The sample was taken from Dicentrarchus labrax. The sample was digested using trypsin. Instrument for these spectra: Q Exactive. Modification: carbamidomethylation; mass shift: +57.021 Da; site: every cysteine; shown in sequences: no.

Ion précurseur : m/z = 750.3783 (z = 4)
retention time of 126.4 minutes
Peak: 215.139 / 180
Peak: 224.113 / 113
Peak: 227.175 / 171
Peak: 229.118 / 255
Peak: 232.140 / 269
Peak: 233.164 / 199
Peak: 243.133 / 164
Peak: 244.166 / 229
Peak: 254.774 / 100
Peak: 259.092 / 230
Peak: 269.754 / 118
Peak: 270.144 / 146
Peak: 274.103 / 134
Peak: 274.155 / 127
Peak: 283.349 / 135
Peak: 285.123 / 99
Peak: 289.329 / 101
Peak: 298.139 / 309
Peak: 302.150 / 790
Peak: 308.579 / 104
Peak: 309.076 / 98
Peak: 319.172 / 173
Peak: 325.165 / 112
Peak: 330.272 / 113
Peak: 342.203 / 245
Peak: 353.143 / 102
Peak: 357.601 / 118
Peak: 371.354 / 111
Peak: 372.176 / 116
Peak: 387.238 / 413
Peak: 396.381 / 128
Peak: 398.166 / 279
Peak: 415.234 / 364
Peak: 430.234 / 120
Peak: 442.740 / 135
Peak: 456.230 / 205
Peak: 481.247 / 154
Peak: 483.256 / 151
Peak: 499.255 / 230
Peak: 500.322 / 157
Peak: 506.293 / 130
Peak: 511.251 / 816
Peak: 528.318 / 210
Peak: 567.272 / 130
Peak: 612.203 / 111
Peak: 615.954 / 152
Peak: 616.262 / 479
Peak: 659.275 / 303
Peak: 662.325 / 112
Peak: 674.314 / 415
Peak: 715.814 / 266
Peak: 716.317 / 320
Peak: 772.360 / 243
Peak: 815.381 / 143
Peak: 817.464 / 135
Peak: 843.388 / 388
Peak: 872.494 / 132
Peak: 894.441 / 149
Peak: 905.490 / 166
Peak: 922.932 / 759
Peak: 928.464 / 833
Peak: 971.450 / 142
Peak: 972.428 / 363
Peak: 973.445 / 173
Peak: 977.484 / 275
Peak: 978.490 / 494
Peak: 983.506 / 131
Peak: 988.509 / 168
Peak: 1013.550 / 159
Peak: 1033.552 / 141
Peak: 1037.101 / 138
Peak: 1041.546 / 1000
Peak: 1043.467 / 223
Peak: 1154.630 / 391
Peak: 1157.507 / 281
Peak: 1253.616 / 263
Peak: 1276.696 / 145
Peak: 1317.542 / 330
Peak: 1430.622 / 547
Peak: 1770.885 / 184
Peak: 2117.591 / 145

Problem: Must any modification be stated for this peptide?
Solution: No modifications to list.

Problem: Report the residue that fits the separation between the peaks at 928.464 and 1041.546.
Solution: With a residue mass of 113.084, leucine or isoleucine (L/I) matches the gap of 113.082.

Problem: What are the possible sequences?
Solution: LKGIEEEEILPGFILCNAENLCHSGR [near certain]

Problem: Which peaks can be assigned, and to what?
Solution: 232.14 (y2), 319.17 (y3), 456.23 (y4), 616.26 (y5), 843.39 (y7), 972.43 (y8), 1043.47 (y9), 1157.51 (y10), 1317.54 (y11), 659.28 (y11(2+)), 1430.62 (y12), 715.81 (y12(2+)), 772.36 (y13(2+)), 922.93 (y16(2+)), 928.46 (b8), 1041.55 (b9), 1154.63 (b10), 302.15 (y3-NH3), 1013.55 (a9), 215.14 (internal IE-CO), 227.18 (internal IL), 243.13 (internal IE), 259.09 (internal EE), 372.18 (internal IEE), 415.23 (internal LPGF), 528.32 (internal PGFIL), 716.32 (y12(2+)+i)

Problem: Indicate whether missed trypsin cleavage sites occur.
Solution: The sequence shows 1: after K2.